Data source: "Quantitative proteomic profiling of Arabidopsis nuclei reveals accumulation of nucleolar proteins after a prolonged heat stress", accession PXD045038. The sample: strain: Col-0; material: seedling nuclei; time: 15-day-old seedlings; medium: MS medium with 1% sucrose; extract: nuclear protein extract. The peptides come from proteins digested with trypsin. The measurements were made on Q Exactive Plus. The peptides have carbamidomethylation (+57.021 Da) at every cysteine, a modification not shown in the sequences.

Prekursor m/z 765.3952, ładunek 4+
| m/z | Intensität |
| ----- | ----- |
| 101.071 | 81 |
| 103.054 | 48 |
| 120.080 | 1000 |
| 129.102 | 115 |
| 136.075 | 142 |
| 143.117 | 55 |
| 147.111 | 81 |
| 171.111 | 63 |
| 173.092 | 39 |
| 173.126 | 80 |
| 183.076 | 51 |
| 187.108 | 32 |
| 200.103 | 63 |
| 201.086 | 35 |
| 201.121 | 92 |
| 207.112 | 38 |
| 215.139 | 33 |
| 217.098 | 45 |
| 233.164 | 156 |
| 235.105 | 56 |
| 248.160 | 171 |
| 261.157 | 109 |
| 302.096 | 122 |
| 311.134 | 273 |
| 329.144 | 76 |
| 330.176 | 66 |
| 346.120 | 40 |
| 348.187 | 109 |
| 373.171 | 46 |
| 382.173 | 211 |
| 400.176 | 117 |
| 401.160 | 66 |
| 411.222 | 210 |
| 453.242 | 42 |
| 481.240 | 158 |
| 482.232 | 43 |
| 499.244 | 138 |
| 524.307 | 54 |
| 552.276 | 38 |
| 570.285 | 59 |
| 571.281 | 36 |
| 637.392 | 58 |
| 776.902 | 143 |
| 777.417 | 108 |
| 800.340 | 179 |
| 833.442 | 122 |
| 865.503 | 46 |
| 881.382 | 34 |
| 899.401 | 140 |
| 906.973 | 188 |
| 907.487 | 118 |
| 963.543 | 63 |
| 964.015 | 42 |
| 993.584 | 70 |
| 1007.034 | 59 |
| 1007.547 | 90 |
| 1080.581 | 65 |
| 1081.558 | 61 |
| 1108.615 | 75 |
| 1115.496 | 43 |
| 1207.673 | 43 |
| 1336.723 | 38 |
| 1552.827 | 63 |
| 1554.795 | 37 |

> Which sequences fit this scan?
EAQAVADDVFSLFISEEVDKVELLYTK
Match confidence: 99%

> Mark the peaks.
ion	m/z
immonium Q	101.071
immonium F	120.080
y1-H2O	129.102
immonium Y	136.075
int. AV-CO	143.117
y1	147.111
int. AV	171.111
a2	173.092
int. SL-CO	173.126
b2-H2O	183.076
int. AQ	200.103
b2	201.086
int. SL	201.121
int. FS-CO	207.112
int. FS-H2O	217.098
int. LF-CO	233.164
int. FS	235.105
y2	248.160
int. LF	261.157
int. ADD	302.096
b3-H2O	311.134
b3	329.144
int. FSL-H2O	330.176
int. SEE	346.120
int. FSL	348.187
b4-H2O	382.173
b4	400.176
y3	411.222
b5-H2O	481.240
b5-NH3	482.232
b5	499.244
y4	524.307
b6-H2O	552.276
b6	570.285
y5	637.392
y13++	776.902
b8	800.340
y14++	833.442
y7	865.503
b9-H2O	881.382
b9	899.401
y15++	906.973
y16++	963.543
y8	993.584
y17++	1007.034
y18++	1080.581
y9	1108.615
b11-H2O	1115.496
y10	1207.673
y11	1336.723
y13	1552.827

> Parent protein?
ATP synthase gamma chain 1, chloroplastic (ATPC1, Q01908), residues 199 to 225 (not unique: other genes encoding it, 1).